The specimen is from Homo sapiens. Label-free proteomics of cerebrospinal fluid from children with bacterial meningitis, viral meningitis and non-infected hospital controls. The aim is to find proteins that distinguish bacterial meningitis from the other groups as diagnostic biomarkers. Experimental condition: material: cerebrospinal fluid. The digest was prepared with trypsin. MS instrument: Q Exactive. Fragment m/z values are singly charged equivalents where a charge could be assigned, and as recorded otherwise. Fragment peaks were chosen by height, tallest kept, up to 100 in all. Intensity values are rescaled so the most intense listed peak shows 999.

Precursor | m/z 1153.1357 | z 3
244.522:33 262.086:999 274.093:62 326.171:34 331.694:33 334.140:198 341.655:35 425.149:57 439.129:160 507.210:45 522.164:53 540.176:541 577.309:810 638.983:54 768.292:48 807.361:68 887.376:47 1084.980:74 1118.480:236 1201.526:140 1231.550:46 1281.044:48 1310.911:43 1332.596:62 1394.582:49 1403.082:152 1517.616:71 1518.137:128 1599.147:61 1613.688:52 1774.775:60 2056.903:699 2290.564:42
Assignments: y5 577.309 | y9 1118.480 | y10 1231.550 | y11 1332.596 | y14++ 807.361 | y15++ 887.376 | y18 2056.903 | y22++ 1281.044 | y24++ 1403.082 | b2 262.086 | b3 425.149 | b4 540.176 | b6 768.292 | y24-NH3++ 1394.582 | b4-H2O 522.164 | C(+57.02)YD internal 439.129 | YDID internal 507.210
Best hit: TC(+57.02)YDIDEC(+57.02)SEQPSVC(+57.02)GSHTIC(+57.02)NNH(+15.99)PGTFR (0.25); TC(+57.02)YDIDEC(+57.02)SEQPSVC(+57.02)GSHTIC(+57.02)NNHP(+15.99)GTFR (0.10)
Measured neutral mass: 3456.385 Da